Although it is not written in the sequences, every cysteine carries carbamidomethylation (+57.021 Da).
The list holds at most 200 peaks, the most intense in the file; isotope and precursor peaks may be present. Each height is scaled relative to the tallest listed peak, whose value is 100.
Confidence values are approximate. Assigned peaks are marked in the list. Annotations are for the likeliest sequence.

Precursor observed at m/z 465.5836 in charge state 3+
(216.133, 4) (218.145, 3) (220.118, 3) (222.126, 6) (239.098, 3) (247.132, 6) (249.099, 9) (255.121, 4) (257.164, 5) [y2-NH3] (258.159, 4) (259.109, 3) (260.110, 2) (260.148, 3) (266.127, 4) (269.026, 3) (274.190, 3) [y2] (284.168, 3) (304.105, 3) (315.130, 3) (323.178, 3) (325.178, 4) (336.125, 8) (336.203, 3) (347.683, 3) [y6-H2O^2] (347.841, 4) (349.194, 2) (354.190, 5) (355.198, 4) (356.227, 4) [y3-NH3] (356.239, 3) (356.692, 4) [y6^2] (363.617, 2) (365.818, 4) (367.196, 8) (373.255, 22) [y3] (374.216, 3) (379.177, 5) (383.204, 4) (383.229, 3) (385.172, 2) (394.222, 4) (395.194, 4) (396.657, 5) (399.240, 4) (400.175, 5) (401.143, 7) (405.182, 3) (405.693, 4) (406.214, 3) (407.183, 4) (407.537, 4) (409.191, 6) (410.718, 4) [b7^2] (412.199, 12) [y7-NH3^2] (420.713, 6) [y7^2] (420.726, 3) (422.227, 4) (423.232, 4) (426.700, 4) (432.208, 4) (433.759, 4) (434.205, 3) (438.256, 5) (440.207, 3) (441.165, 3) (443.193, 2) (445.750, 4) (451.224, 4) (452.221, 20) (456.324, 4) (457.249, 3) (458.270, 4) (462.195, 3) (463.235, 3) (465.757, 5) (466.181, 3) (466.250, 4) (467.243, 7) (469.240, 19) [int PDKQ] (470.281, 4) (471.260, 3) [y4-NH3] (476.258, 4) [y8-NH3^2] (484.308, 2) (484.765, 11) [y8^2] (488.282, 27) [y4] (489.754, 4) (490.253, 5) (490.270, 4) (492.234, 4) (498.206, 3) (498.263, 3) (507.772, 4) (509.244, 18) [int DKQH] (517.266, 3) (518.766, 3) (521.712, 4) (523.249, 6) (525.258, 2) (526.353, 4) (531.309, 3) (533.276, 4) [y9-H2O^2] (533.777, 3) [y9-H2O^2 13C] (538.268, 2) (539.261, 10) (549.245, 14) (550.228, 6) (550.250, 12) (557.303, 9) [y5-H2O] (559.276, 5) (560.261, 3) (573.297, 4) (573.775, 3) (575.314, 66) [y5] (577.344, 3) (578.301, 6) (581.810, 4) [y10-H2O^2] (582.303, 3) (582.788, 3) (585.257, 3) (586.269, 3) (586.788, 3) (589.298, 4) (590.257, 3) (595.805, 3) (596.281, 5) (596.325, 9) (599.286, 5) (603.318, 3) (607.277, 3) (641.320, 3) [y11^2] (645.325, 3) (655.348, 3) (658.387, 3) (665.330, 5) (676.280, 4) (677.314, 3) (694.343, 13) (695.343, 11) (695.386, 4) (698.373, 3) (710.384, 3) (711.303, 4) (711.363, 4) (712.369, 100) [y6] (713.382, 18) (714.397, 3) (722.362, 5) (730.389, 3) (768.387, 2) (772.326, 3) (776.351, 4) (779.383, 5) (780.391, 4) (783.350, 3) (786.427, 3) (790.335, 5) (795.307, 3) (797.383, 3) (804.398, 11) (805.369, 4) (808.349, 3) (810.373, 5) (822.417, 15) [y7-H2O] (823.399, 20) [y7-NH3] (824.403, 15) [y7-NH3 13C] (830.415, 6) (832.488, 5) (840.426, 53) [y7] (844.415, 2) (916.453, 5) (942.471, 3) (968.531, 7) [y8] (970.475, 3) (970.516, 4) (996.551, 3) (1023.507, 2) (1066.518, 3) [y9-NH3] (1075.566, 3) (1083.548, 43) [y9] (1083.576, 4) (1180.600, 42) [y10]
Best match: LTPDKQHSDVVR
Confidence in the match: 99%
Other possibilities: none
Mods: none | Theoretical neutral mass: 1393.7314 Da | Matched intensity: 45% | Backbone bonds with an ion: 10 of 11 | From protein: Ketol-acid reductoisomerase (NADP(+)) (ilvC, P05793) | Termini: one end was not made by the enzyme | Order not shown by the fragments: V11-R12

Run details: The study covers Saccharomyces cerevisiae and Escherichia coli str. K-12 substr. W3110. The sample: extract: newly synthesised protein eluate (amino acid-blocked streptavidin beads). Digestion of the proteins employed trypsin. Source instrument: Bruker Daltonics timsTOF series.